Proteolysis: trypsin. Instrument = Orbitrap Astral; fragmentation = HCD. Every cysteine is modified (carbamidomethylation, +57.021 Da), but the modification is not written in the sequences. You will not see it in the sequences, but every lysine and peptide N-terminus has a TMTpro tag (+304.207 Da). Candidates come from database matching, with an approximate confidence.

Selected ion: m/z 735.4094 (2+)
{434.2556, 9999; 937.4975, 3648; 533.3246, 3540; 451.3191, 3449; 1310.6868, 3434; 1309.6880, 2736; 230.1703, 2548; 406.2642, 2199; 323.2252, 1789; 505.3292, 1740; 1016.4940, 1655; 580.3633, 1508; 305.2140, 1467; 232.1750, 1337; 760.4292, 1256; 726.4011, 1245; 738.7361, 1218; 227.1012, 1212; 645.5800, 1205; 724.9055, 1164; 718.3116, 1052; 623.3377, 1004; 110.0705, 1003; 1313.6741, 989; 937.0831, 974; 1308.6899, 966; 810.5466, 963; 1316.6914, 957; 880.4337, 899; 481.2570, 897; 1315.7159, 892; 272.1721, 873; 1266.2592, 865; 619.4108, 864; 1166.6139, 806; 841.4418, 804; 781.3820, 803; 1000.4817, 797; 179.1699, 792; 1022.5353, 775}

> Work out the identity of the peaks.
227.1012: int PE | 305.2140: whole tag | 406.2642: a1 | 434.2556: b1 | 451.3191: y1 | 505.3292: a2 | 533.3246: b2 | 580.3633: y2 | 726.4011: precursor-H2O++ | 937.4975: y5

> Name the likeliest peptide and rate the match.
  EVPEMEK, probability 0.90